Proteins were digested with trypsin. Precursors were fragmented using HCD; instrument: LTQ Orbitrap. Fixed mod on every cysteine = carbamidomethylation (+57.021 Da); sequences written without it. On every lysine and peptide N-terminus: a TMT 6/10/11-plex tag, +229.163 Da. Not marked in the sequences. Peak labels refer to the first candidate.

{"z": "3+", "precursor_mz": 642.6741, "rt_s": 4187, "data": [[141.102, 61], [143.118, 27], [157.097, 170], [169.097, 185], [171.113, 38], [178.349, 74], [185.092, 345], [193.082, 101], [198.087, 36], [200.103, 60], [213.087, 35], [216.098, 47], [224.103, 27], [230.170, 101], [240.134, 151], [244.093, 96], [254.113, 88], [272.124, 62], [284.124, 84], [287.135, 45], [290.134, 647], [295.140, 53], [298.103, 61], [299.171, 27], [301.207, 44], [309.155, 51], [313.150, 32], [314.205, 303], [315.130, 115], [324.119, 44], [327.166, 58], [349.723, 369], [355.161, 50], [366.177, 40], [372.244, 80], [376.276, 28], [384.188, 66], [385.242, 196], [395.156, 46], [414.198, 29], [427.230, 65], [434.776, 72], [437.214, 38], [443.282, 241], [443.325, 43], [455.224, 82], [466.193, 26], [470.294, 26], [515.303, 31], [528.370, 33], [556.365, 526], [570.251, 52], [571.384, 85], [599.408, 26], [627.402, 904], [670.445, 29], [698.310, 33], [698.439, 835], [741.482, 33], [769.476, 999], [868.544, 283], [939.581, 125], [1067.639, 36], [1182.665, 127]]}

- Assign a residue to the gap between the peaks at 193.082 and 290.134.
  The gap equals 97.052 and corresponds to proline (P), which has a residue mass of 97.053.

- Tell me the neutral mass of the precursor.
  With 1.00728 as the proton mass, (m/z − 1.00728) × 3 = 1925.000 Da.

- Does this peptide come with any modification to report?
  No.

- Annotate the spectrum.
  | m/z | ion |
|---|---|
| 769.476 | b7 |
| 627.402 | b5 |
| 698.439 | b6 |
| 290.134 | y3 |
| 556.365 | b4 |
| 185.092 | int. PS |
| 868.544 | b8 |
| 443.282 | b3 |
| 169.097 | int. PA |
| 157.097 | int. PS-CO |
| 240.134 | int. PAA |
| 1182.665 | b11 |
| 939.581 | b9 |
| 315.130 | int. AQD |
| 193.082 | y2 |
| 230.170 | cleaved tag |
| 244.093 | int. QD |
| 284.124 | int. DPA |
| 455.224 | int. PAASGA |
| 372.244 | b2 |
| 384.188 | int. PAASG |
| 272.124 | y3-H2O |
| 141.102 | int. PA-CO |
| 200.103 | int. AQ |
| 327.166 | int. PAAS |
| 355.161 | int. DPAA |
| 216.098 | int. ASG |
| 287.135 | int. AASG |
| 301.207 | b1 |
| 171.113 | int. AV |
| 1067.639 | b10 |
| 198.087 | int. ASG-H2O |
| 213.087 | int. DP |
| 528.370 | a4 |
| 741.482 | a7 |
| 313.150 | int. SGAP |
| 414.198 | int. VAQD |
| 670.445 | a6 |
| 143.118 | int. AV-CO |
| 299.171 | int. VAQ |
| 599.408 | a5 |

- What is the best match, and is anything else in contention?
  {"AAALAAAVAQDPAASGAPSS": "99%"}

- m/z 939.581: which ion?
  The peak at m/z 939.581 is the ion b9, which here means the first 9 residues (AAALAAAVA), charge 1+.

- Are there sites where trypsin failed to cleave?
  Zero.

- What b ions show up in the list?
  b1, b2, b3, b4, b5, b6, b7, b8, b9, b10 and b11.

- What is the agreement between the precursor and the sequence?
  The m/z should be 642.6758 in theory, so the error is -2.7 ppm.